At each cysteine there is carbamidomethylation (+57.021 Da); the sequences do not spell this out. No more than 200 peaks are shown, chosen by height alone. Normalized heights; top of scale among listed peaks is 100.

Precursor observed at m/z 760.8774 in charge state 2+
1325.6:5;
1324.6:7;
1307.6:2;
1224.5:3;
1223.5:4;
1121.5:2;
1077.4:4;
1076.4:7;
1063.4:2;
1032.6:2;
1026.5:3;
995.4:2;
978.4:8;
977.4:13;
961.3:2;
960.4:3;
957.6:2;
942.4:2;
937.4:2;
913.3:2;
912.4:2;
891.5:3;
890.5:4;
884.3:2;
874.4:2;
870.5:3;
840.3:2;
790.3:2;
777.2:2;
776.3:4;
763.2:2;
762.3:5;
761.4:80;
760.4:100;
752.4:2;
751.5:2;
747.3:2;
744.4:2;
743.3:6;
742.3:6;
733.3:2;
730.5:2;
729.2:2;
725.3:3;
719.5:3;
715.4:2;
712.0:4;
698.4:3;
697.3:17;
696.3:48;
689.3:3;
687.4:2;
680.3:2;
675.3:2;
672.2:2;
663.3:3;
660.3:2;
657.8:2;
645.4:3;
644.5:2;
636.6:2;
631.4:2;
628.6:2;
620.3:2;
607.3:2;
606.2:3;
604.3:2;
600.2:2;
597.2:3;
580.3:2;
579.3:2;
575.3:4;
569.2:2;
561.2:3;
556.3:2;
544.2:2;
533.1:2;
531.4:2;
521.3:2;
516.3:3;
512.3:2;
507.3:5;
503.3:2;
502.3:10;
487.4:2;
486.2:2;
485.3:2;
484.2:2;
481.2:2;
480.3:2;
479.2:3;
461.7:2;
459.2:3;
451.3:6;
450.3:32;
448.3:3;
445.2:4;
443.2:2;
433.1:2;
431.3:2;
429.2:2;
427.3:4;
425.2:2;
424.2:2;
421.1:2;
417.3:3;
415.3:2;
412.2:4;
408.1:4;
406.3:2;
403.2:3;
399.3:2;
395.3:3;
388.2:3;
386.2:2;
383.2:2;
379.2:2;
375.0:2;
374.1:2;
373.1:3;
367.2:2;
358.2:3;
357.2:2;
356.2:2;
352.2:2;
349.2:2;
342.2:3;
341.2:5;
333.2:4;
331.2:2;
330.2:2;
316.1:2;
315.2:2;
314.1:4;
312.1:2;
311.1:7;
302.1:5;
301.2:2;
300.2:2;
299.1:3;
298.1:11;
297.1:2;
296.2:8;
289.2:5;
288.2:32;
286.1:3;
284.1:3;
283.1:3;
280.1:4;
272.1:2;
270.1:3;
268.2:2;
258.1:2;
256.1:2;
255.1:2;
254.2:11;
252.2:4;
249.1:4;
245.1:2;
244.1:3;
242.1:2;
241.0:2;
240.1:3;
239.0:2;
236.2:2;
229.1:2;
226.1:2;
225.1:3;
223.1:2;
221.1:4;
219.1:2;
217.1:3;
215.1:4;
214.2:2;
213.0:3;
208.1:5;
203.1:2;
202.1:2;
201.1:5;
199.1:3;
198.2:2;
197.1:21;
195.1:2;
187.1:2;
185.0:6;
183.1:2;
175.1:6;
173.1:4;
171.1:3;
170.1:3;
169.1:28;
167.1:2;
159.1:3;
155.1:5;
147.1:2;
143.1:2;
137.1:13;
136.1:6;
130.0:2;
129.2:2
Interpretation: PVTFVSNSNYAADK(+8)
ID confidence: 0.99
Modified residues: a heavy SILAC label on K14
Formula: C61[13C]6H101N15[15N]2O23
Theoretical neutral mass: 1519.7398 Da
Explained intensity: 20%
Protein match: Beta-glucuronidase (GUSB, P08236)
Residues: 478-491
Species: Homo sapiens
Neutral mass: 1519.740 Da
Order not shown by the fragments: P1-V2, A12-D13
Matched peaks: imm(Y) 136.1; y1-H2O 137.1; y1 155.1; a2 169.1; b2 197.1; y2-H2O 252.2; b3-H2O 280.1; b3 298.1; y3 341.2; y4 412.2; b4-H2O 427.3; b4 445.2; a5 516.3; b5 544.2; y5 575.3; b6 631.4; y6 689.3; y7 776.3; y7 M+1 777.2; y8 890.5; y8 M+1 891.5; y9-NH3 960.4; y9-NH3 M+1 961.3; y9 977.4; y9 M+1 978.4; y10 1076.4; y10 M+1 1077.4; y12 1324.6; y12 M+1 1325.6

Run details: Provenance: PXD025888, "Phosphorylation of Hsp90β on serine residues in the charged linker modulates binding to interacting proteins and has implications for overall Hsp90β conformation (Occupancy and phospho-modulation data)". Sample species: Homo sapiens. Acquisition instrument: Orbitrap Fusion. Expect fragment mass errors of up to 0.5 m/z.